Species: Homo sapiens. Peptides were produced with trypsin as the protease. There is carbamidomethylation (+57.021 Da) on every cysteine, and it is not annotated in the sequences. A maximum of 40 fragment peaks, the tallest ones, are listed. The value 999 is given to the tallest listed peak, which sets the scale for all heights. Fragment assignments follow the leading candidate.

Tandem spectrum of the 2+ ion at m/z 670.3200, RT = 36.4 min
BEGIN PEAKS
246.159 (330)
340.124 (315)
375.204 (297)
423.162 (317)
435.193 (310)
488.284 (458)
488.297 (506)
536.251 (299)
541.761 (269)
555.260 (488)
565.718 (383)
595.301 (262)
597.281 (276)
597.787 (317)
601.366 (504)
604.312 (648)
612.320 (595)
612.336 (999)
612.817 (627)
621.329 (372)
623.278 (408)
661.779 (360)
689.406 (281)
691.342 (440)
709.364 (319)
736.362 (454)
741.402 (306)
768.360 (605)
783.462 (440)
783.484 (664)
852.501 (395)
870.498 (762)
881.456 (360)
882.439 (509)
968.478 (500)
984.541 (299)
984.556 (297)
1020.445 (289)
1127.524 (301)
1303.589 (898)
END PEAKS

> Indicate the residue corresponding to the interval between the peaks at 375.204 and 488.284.
The residue matching the gap of 113.080 is leucine or isoleucine (L/I), residue mass 113.084.

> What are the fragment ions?
870.498 is y8-H3PO4+, 768.360 is y6+, 601.366 is y5+, 968.478 is y8+, 488.284 is y4+, 783.462 is y7-H3PO4+, 621.329 is precursor-H3PO4++, 881.456 is y7+, 246.159 is y2+, 597.787 is y10-NH3++ isotope, 984.541 is y9-H3PO4+, 375.204 is y3+, 597.281 is y10-NH3++, 541.761 is y9++

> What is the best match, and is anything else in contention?
EQNSLS[Phospho]LLEAR, confident

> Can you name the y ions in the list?
y2, y3, y4, y5, y6, y7, y8 and y9.